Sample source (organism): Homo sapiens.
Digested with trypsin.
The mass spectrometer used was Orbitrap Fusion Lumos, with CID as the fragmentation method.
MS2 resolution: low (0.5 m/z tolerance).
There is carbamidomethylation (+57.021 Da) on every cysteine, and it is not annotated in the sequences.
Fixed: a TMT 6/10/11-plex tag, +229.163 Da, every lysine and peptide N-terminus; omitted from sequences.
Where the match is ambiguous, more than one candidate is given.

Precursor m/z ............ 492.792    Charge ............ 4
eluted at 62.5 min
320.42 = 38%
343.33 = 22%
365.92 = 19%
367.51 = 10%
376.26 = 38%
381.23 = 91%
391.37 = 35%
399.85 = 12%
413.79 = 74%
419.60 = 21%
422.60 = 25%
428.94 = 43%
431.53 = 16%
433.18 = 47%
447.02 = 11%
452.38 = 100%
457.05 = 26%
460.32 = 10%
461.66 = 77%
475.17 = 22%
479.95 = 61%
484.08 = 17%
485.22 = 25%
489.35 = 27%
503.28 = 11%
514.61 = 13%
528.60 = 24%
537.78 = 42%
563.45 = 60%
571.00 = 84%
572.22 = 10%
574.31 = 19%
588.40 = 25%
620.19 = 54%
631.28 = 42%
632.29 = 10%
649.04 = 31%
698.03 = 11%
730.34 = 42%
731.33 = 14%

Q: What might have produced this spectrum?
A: ASSVGVLS[+79.9663]PQKK
Match confidence: 99%

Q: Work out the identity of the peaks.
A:
- y4++, 479.95
- y5++, 563.45
- y6++, 620.19
- b6, 730.34
- b5, 631.28
- y1, 376.26
- b8-H3PO4++ or b3-H2O, 457.05
- b3, 475.17
- b6++, 365.92
- b4, 574.31
- b6 iso1, 731.33
- y8++, 698.03
- b5 iso1, 632.29

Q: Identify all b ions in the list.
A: b3, b4, b5 and b6.